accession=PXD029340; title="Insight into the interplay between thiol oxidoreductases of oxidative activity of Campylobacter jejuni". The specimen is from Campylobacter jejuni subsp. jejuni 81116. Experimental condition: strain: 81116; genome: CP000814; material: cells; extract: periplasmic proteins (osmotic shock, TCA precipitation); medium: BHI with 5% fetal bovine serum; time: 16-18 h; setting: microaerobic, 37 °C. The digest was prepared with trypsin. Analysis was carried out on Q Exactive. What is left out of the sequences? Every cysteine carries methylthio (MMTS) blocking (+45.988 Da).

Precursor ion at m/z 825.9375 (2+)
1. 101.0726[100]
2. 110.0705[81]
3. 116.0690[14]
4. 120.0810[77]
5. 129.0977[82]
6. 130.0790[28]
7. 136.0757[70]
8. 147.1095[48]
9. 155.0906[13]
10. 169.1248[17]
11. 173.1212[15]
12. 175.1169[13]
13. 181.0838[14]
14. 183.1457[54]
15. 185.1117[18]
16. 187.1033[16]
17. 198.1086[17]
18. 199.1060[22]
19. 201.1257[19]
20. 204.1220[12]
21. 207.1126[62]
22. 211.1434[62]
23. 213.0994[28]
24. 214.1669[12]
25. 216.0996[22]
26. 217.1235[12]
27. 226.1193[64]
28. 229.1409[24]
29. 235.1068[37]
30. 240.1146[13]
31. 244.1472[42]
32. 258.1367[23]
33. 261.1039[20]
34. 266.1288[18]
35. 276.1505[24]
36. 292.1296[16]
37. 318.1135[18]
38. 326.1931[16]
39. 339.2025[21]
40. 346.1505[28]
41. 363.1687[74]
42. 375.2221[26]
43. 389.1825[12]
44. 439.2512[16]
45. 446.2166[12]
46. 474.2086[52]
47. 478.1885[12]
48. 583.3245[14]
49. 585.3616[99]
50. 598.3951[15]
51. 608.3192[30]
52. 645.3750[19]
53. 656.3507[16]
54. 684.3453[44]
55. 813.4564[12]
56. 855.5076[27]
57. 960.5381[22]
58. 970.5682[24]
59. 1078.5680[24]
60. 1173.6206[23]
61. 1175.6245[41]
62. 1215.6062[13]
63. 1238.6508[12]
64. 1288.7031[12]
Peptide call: AYQISQFDIPIVEK
Confidence: confident
PTMs: none | Molecular formula: C77H119N17O23 | Monoisotopic mass: 1649.8665 Da | Error: -3.6 ppm | Explained intensity: 30% | Bonds covered: 8 of 13 | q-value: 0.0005 | Order not shown by the fragments: A1-Y2, S5-Q6, D8-I9, P10-I11, E13-K14
Matched peaks:
1. 101.0726[100] unassigned
2. 110.0705[81] unassigned
3. 116.0690[14] unassigned
4. 120.0810[77] F immonium
5. 129.0977[82] unassigned
6. 130.0790[28] unassigned
7. 136.0757[70] Y immonium
8. 147.1095[48] unassigned
9. 155.0906[13] unassigned
10. 169.1248[17] unassigned
11. 173.1212[15] unassigned
12. 175.1169[13] unassigned
13. 181.0838[14] unassigned
14. 183.1457[54] unassigned
15. 185.1117[18] unassigned
16. 187.1033[16] unassigned
17. 198.1086[17] unassigned
18. 199.1060[22] unassigned
19. 201.1257[19] unassigned
20. 204.1220[12] unassigned
21. 207.1126[62] a_2
22. 211.1434[62] unassigned
23. 213.0994[28] unassigned
24. 214.1669[12] unassigned
25. 216.0996[22] unassigned
26. 217.1235[12] unassigned
27. 226.1193[64] unassigned
28. 229.1409[24] unassigned
29. 235.1068[37] b_2
30. 240.1146[13] unassigned
31. 244.1472[42] unassigned
32. 258.1367[23] unassigned
33. 261.1039[20] unassigned
34. 266.1288[18] unassigned
35. 276.1505[24] y_2
36. 292.1296[16] unassigned
37. 318.1135[18] unassigned
38. 326.1931[16] unassigned
39. 339.2025[21] unassigned
40. 346.1505[28] unassigned
41. 363.1687[74] b_3
42. 375.2221[26] y_3
43. 389.1825[12] unassigned
44. 439.2512[16] int DIPI
45. 446.2166[12] unassigned
46. 474.2086[52] unassigned
47. 478.1885[12] int SQFD
48. 583.3245[14] unassigned
49. 585.3616[99] y_5
50. 598.3951[15] unassigned
51. 608.3192[30] unassigned
52. 645.3750[19] unassigned
53. 656.3507[16] unassigned
54. 684.3453[44] unassigned
55. 813.4564[12] y_7
56. 855.5076[27] unassigned
57. 960.5381[22] y_8
58. 970.5682[24] unassigned
59. 1078.5680[24] unassigned
60. 1173.6206[23] unassigned
61. 1175.6245[41] y_10
62. 1215.6062[13] unassigned
63. 1238.6508[12] unassigned
64. 1288.7031[12] y_11